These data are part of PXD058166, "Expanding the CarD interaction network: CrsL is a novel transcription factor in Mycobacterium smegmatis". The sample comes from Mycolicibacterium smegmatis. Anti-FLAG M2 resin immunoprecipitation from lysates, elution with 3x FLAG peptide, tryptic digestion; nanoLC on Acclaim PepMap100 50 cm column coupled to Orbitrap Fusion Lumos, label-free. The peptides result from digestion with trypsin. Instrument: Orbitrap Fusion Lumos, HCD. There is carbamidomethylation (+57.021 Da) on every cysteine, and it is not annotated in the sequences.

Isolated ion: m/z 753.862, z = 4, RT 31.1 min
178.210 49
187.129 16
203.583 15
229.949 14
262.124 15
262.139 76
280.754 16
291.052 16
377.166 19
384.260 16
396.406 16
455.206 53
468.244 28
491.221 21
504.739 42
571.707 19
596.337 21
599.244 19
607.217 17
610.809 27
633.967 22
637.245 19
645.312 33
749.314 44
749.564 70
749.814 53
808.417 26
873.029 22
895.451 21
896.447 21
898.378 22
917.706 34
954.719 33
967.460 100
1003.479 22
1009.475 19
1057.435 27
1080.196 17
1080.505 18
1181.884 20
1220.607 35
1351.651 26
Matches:
* HAKGEEGAEVAPGLAEDMPEVSPDGKTYK - 0.90
Mods: none | Formula: C129H202N34O47S | Monoisotopic mass: 3011.4182 Da | Intensity explained: 36% | Backbone bonds with an ion: 8 of 28 | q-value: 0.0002 | Protein match: Extracellular solute-binding protein, family protein 5, putative (MSMEG_0643, A0QQ65) | Position in protein: 80-108 | Residues whose order the peaks leave open: H1-E9, P12-D17, P19-V21, P23-D24, G25-K29
Annotated peaks: 455.21 [b_9^2], 468.24 [internal-PGLAE], 504.74 [b_10^2], 596.34 [y_5], 610.81 [y_11^2], 645.31 [y_18^3], 808.42 [y_7], 895.45 [y_8], 896.45 [y_8 13C], 967.46 [y_18^2], 1220.61 [y_11], 1351.65 [y_12]